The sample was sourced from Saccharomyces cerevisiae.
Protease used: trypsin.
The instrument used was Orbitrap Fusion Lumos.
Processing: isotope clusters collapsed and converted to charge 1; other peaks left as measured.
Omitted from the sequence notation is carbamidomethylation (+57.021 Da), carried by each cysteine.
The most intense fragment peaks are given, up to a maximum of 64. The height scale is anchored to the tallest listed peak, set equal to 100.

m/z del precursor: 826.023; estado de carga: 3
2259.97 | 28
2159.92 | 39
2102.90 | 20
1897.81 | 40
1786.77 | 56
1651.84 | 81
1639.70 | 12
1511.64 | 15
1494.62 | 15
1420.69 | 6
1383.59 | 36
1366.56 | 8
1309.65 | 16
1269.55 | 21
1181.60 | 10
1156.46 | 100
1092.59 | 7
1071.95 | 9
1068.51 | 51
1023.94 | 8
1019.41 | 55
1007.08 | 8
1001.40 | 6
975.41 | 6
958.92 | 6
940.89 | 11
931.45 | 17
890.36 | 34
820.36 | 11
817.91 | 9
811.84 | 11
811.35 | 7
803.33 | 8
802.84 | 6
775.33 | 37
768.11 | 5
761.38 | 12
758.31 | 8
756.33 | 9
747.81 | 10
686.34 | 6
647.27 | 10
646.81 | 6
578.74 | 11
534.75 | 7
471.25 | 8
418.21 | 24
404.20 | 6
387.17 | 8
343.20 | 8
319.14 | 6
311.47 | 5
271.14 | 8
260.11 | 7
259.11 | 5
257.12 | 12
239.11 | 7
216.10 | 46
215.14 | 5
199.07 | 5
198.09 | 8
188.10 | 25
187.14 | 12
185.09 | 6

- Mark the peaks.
  y3 at 418.21, y5 at 647.27, y6 at 775.33, y7 at 890.36, y8 at 1019.41, y9 at 1156.46, y9++ at 578.74, y10 at 1269.55, y11 at 1383.59, y12 at 1511.64, y12++ at 756.33, y13 at 1639.70, y13++ at 820.36, y14 at 1786.77, y17 at 2102.90, y18 at 2159.92, b2 at 216.10, y6-NH3 at 758.31, y8-H2O at 1001.40, y11-NH3 at 1366.56, y12-NH3 at 1494.62, y12-NH3++ at 747.81, y13-H2O++ at 811.35, y13-NH3++ at 811.84, y15-NH3 at 1897.81, y18-NH3++ at 1071.95, b2-H2O at 198.09, b2-NH3 at 199.07, a2 at 188.10, int(QQ) at 257.12, int(MQ) at 260.11

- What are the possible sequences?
  1) NTTGGMQFQQNLHEDQNDNER	0.99

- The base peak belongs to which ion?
  What appears at m/z 1156.46 is y9, namely the last 9 residues (HEDQNDNER), charge 1+.

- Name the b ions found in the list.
  b2.

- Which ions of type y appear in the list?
  y3, y5, y6, y7, y8, y9, y10, y11, y12, y13, y14, y17 and y18.

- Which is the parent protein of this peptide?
  Protein MUK1 (MUK1, Q02866), residues 27 to 47.